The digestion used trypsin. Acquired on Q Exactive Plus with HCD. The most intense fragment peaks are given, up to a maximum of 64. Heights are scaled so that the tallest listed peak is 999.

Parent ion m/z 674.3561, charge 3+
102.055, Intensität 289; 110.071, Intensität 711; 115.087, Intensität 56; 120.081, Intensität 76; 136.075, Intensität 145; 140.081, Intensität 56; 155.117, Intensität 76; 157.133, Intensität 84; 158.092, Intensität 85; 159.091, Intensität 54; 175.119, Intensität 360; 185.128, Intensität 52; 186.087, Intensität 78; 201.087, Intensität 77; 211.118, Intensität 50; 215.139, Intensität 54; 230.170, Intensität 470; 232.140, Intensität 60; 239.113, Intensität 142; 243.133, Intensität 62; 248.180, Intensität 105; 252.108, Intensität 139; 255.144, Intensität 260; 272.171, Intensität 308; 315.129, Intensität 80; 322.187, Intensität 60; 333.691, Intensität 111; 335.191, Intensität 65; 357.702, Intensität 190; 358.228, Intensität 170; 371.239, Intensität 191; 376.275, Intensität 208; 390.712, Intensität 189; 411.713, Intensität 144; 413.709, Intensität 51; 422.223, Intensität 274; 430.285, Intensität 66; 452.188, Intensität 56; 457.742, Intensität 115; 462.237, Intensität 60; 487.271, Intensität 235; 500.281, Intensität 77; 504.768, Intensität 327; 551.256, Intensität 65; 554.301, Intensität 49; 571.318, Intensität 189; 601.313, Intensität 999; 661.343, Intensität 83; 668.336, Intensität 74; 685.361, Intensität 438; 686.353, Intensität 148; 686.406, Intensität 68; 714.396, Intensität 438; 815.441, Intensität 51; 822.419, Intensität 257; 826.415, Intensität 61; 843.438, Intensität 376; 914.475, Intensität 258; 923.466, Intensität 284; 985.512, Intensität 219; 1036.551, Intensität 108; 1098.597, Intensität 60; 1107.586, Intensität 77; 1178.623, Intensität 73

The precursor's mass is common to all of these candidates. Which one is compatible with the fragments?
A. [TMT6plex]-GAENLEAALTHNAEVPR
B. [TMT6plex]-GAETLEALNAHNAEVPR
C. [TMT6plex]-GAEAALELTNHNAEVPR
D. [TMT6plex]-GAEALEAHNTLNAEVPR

A
Matched b and y ions per candidate: 22 for A, 10 for B, 10 for C and 9 for D.

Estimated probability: 99%
Ion assignments: 102.06 Imm-E, 110.07 Imm-H, 157.13 internal-AL-CO, 158.09 y1-NH3, 175.12 y1, 185.13 internal-AL, 186.09 internal-NA, 201.09 internal-AE, 211.12 internal-TH-CO, 215.14 internal-LT, 230.17 tag ion, 239.11 internal-TH, 243.13 internal-LE, 252.11 internal-HN, 255.14 y2-NH3, 272.17 y2, 315.13 internal-AEN, 358.23 b2, 371.24 y3, 411.71 y7²⁺, 452.19 internal-HNAE, 462.24 y8²⁺, 487.27 b3, 500.28 y4, 554.30 y10²⁺, 571.32 y5, 601.31 b4, 668.34 y6-NH3, 685.36 y6, 686.41 a5, 714.40 b5, 815.44 a6, 822.42 y7, 826.42 b6-NH3, 843.44 b6, 914.48 b7, 923.47 y8, 985.51 b8, 1036.55 y9, 1098.60 b9, 1107.59 y10, 1178.62 y11